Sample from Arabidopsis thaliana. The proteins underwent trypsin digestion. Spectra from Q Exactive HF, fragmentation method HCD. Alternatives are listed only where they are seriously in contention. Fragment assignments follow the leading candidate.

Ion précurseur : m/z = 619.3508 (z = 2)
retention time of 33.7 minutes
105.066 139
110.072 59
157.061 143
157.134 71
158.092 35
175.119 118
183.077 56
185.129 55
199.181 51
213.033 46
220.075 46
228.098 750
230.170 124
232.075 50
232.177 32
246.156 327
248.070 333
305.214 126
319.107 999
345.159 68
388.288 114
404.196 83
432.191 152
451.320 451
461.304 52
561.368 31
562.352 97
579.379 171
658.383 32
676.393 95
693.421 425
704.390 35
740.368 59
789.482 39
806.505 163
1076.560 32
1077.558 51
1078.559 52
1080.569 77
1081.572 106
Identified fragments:
451.32	y1
579.38	y2
693.42	y3
806.51	y4
248.07	b2
319.11	b3
432.19	b4
561.37	y2-H2O
562.35	y2-NH3
676.39	y3-NH3
789.48	y4-NH3
220.08	a2
404.20	a4
157.13	int(AL-CO)
185.13	int(AL)
232.08	int(C[Carbamidomethyl]A)
345.16	int(C[Carbamidomethyl]AL)
305.21	cleaved tag
Possible identities:
#1 SC[Carbamidomethyl]ALINQK[TMTpro] (0.99)
Elemental formula: C46[13C]7H93N13[15N]2O16S
Monoisotopic mass: 1236.6821 Da
Precursor neutral mass: 1236.687 Da
Residues the ladder does not order: S1-C2